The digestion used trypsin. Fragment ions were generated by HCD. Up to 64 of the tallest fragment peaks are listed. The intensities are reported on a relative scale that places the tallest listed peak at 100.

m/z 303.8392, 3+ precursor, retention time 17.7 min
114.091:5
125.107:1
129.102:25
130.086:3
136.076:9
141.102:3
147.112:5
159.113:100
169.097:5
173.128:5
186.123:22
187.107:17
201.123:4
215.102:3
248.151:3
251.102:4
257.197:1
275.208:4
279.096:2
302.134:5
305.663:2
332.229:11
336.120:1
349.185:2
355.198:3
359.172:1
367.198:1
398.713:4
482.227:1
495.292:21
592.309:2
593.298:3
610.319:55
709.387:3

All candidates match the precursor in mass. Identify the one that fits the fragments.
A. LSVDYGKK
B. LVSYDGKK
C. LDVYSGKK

A
b and y ions with a match: 11 for A, 7 for B and 4 for C.

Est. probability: 99%
Peak annotations: 129.102 y1-H2O, 130.086 y1-NH3, 136.076 Imm-Y, 147.112 y1, 159.113 internal SV-CO, 169.097 internal SV-H2O, 173.128 a2, 186.123 internal GK, 187.107 internal SV, 201.123 b2, 215.102 internal VD, 248.151 y4(2+), 251.102 internal DY-CO, 257.197 y2-H2O, 275.208 y2, 279.096 internal DY, 302.134 internal SVD, 305.663 y5(2+), 332.229 y3, 336.120 internal DYG, 349.185 internal YGK, 355.198 y6(2+), 398.713 y7(2+), 495.292 y4, 592.309 y5-H2O, 593.298 y5-NH3, 610.319 y5, 709.387 y6